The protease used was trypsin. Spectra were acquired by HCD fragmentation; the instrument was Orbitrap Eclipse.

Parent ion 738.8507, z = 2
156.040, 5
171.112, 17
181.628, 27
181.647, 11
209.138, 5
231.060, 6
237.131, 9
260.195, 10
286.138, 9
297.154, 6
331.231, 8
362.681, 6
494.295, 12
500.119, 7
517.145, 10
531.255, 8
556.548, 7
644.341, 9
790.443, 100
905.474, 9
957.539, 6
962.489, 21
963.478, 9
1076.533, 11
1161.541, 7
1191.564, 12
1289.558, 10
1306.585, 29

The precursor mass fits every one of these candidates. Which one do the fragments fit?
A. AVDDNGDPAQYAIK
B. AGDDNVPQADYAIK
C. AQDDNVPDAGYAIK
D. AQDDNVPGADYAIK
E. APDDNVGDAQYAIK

Answer: A

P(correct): 0.99
Labelled peaks:
m/z 171.112: b2
m/z 231.060: internal DD
m/z 260.195: y2
m/z 286.138: b3
m/z 297.154: internal PAQ
m/z 331.231: y3
m/z 494.295: y4
m/z 531.255: internal PAQYA
m/z 644.341: internal PAQYAI
m/z 790.443: y7
m/z 905.474: y8
m/z 962.489: y9
m/z 1076.533: y10
m/z 1191.564: y11
m/z 1289.558: y12-NH3
m/z 1306.585: y12